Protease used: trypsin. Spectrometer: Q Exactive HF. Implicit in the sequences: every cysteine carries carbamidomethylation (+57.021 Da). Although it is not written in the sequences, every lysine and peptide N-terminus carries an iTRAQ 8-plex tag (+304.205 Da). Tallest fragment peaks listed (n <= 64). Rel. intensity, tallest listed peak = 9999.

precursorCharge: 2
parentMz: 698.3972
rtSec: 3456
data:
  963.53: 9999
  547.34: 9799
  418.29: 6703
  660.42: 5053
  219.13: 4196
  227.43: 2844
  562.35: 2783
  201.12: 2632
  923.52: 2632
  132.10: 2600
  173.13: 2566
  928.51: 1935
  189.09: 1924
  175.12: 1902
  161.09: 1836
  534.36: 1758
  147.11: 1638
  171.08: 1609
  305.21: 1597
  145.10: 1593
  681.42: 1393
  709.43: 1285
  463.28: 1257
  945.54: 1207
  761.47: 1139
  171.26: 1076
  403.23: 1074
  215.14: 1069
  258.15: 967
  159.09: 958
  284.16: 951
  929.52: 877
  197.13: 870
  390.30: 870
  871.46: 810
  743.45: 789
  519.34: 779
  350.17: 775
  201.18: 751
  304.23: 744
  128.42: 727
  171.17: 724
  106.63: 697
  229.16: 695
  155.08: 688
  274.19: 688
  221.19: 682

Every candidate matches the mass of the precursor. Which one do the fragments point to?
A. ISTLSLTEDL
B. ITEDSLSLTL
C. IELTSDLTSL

C, i.e. IELTSDLTSL. Matches (b and y ions) = 2 for A, 4 for B and 7 for C.

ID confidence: 0.99
What each peak is: y1 (132.10); int. TS-CO (161.09); int. TS-H2O (171.08); int. TS (189.09); y2-H2O (201.12); int. LT (215.14); y2 (219.13); tag ion (305.21); a1 (390.30); b1 (418.29); a2 (519.34); b2 (547.34); b3 (660.42); b4-H2O (743.45); b4 (761.47); b6-H2O (945.54); b6 (963.53)